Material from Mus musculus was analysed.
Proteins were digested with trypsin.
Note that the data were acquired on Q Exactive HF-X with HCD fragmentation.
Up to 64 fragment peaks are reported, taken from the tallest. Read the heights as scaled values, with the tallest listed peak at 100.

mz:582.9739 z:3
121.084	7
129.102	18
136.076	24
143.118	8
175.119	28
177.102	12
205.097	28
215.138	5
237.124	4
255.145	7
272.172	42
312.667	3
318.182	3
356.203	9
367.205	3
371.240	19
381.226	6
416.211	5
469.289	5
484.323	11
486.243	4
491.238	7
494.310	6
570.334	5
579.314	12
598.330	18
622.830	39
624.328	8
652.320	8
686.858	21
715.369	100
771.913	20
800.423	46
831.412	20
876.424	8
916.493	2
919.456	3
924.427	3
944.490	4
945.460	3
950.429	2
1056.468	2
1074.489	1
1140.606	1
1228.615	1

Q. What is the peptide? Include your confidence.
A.
1) FGLGQSGRIPGSVNAMR | confident, 99%

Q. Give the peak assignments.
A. y_1 = 175.119 | y_4 = 491.238 | y_8 = 831.412 | y_8^2+ = 416.211 | y_9 = 944.490 | y_12^2+ = 622.830 | y_13^2+ = 686.858 | y_14^2+ = 715.369 | y_15^2+ = 771.913 | y_16^2+ = 800.423 | b_2 = 205.097 | b_3 = 318.182 | b_9 = 916.493 | a_2 = 177.102

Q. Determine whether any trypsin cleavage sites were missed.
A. After R8; 1 in total.